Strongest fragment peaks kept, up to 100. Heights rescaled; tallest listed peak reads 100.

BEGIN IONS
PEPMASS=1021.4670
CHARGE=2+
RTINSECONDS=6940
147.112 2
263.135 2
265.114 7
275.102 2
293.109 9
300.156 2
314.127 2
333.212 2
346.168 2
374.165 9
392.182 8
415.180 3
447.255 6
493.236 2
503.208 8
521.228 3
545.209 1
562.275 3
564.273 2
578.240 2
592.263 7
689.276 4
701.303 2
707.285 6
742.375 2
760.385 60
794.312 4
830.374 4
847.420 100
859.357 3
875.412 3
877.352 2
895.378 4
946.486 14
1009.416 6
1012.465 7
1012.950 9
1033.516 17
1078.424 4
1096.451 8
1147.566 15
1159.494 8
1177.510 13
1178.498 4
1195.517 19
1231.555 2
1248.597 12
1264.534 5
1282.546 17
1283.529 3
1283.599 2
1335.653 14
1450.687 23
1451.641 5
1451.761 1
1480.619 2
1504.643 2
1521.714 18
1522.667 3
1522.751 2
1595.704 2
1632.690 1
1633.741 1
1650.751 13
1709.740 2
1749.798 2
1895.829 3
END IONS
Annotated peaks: 147.112 [y1], 333.212 [y3], 447.255 [y4], 562.275 [y5], 760.385 [y7], 847.420 [y8], 946.486 [y9], 1033.516 [y10], 1147.566 [y11], 1248.597 [y12], 1335.653 [y13], 1450.687 [y14], 1521.714 [y15], 1650.751 [y16], 1749.798 [y17], 875.412 [y17++], 293.109 [b2], 392.182 [b3], 521.228 [b4], 592.263 [b5], 707.285 [b6], 794.312 [b7], 895.378 [b8], 1009.416 [b9], 1096.451 [b10], 1195.517 [b11], 1282.546 [b12], 1480.619 [b14], 1709.740 [b16], 1895.829 [b18], 742.375 [y7-H2O], 830.374 [y8-NH3], 1633.741 [y16-NH3], 275.102 [b2-H2O], 374.165 [b3-H2O], 503.208 [b4-H2O], 689.276 [b6-H2O], 877.352 [b8-H2O], 1078.424 [b10-H2O], 1177.510 [b11-H2O], 1178.498 [b11-NH3], 1264.534 [b12-H2O], 265.114 [a2], 1012.465 [p-H2O++], 1012.950 [p-NH3++], 300.156 [VEA internal], 415.180 [VEAD internal]
Best hit: EYVEADSTNSVSPTDNSVK
Conf.: 99%
Also possible: none in contention
Elemental formula: C84H132N22O37
Monoisotopic mass: 2040.9124 Da
Matched intensity: 91%
Cleavages seen: 15 of 18
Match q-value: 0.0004

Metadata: Sample from Arabidopsis thaliana. Co-IP with anti-GFP MicroBeads, in-gel Trypsin/Lys-C digestion, GL-Tip SDB/GC desalting; nanoLC (C18 monolithic column) with TripleTOF 5600, top 20 data-dependent MS/MS. The proteins were cleaved with trypsin. Mass spectrometer: TripleTOF 5600.